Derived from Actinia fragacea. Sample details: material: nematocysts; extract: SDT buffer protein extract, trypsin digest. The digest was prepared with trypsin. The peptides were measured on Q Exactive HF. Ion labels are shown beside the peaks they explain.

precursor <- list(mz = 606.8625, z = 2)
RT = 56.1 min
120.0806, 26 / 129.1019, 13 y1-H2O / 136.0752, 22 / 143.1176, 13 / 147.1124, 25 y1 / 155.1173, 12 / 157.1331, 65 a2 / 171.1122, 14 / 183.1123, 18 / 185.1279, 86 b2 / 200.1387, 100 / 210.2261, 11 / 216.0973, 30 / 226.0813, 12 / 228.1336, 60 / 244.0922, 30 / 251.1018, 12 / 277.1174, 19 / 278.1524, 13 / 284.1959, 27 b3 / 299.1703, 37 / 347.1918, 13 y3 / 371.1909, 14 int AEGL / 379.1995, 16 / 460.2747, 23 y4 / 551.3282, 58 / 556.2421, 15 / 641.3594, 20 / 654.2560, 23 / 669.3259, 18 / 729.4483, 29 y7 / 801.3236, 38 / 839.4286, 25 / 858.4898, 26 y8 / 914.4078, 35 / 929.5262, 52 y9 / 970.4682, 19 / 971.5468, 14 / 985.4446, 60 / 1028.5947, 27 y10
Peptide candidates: {"ALVAEGLVLAEK": "very high"}
PTMs: none; Formula: C55H97N13O17; Precursor error: -1.7 ppm; Protein match: Staphylococcal nuclease domain-containing protein 1 (LOC116289914, A0A6P8HJE2); Measured neutral mass: 1211.710 Da
Looks chimeric with: NLALFC[Carbamidomethyl]DTMK (2+), giving b2 (228.1336), y2 (278.1524), b3 (299.1703), y3 (379.1995), y5 (654.2560), y6 (801.3236), y7 (914.4078), y8 (985.4446)